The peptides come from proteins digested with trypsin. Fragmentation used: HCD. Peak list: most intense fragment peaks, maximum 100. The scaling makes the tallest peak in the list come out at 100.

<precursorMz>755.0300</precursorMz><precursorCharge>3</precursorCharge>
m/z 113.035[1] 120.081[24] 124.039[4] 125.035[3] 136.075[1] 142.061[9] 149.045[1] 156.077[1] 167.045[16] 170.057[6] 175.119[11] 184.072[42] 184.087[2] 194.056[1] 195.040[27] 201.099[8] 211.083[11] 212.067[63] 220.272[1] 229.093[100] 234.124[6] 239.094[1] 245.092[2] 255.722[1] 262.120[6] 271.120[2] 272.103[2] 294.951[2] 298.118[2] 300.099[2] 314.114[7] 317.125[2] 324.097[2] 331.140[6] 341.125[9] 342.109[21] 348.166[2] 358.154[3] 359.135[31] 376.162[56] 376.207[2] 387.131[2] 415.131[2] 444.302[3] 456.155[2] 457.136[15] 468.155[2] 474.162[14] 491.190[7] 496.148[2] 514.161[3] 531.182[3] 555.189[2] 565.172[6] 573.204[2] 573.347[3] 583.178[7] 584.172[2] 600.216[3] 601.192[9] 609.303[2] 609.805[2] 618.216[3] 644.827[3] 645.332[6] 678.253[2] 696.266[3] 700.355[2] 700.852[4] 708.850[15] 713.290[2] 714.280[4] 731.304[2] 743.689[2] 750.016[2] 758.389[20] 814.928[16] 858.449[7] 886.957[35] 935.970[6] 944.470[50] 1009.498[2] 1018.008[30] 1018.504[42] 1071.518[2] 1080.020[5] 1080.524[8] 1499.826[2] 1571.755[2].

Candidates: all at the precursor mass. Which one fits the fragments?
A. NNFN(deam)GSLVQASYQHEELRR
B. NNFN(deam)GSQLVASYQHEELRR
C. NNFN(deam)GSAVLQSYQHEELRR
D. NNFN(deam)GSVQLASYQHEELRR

Choose A, NNFN(deam)GSLVQASYQHEELRR. Count the b and y ions that match: 15 for A, 13 for B, 12 for C and 13 for D.

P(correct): 99%
Peaks accounted for:
120.08 imm. F
136.08 imm. Y
175.12 y1+
201.10 a2+
211.08 b2-H2O+
212.07 b2-NH3+
229.09 b2+
234.12 int(NF-CO)
262.12 int(NF)
348.17 a3+
358.15 b3-H2O+
359.14 b3-NH3+
376.16 b3+
444.30 y3+
474.16 b4-NH3+
491.19 b4+
531.18 b5-NH3+
573.35 y4+
609.30 y9++
609.81 y9++ isotope
618.22 b6-NH3+
644.83 y10++
708.85 y11++
731.30 b7-NH3+
758.39 y12++
814.93 y13++
858.45 y14++
886.96 y15++
935.97 y16-NH3++
944.47 y16++
1009.50 y17-NH3++
1018.01 y17++
1018.50 y17++ isotope